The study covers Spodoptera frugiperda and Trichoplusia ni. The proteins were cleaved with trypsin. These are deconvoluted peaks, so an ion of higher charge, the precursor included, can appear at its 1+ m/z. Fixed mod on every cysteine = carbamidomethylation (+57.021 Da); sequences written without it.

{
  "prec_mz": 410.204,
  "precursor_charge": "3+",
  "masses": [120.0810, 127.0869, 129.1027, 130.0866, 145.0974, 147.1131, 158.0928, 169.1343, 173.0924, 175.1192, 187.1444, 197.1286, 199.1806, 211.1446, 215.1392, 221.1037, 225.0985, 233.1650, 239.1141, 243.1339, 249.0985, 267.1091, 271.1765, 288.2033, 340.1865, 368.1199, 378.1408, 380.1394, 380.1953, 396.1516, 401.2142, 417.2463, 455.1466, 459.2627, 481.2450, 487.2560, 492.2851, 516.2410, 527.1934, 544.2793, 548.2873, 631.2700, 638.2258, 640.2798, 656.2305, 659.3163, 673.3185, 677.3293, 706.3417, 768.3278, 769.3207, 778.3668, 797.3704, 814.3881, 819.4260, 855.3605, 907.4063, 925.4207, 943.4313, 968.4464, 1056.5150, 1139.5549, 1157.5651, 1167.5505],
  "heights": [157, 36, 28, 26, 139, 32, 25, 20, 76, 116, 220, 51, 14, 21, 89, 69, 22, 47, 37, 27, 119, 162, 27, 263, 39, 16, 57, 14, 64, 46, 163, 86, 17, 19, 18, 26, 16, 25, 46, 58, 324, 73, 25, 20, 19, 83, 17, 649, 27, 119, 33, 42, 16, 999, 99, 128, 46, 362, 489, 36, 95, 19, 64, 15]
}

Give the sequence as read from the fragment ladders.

In neutral form, the 3+ precursor at m/z 410.204 has a mass of 1227.590 Da.

y ladder from the C-terminus, baseline water + proton = 19.018:
y1 175.1192: +156.1014 = R
y2 288.2033: +113.0841 = L/I
y3 417.2463: +129.0430 = E
y4 548.2873: +131.0410 = M
y5 677.3293: +129.0420 = E
y6 814.3881: +137.0588 = H
y7 943.4313: +129.0432 = E
y8 1056.5150: +113.0837 = L/I
y9 1157.5651: +101.0501 = T
Spacing between the final y ion and MH+: 71.03 = A

For the matched peptide, ATIEHEMELR, the calculated mass is 1227.592 Da. The mass differences alone cannot distinguish L from I.

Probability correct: 99%
Peaks accounted for:
- y6, 814.3881
- y5, 677.3293
- y7, 943.4313
- y7-H2O, 925.4207
- y4, 548.2873
- y2, 288.2033
- internal TI-CO, 187.1444
- internal EH, 267.1091
- a2, 145.0974
- internal EH-H2O, 249.0985
- y1, 175.1192
- y8, 1056.5150
- internal TI, 215.1392
- y3, 417.2463
- y5-H2O, 659.3163
- b2, 173.0924
- y9, 1157.5651
- internal IEH, 380.1953
- internal EHE-H2O, 378.1408
- internal TI-H2O, 197.1286
- internal EHE, 396.1516
- internal EHEM, 527.1934
- internal EH-CO, 239.1141
- y2-NH3, 271.1765
- internal IE, 243.1339
- y1-NH3, 158.0928
- y9-H2O, 1139.5549
- internal TIEH, 481.2450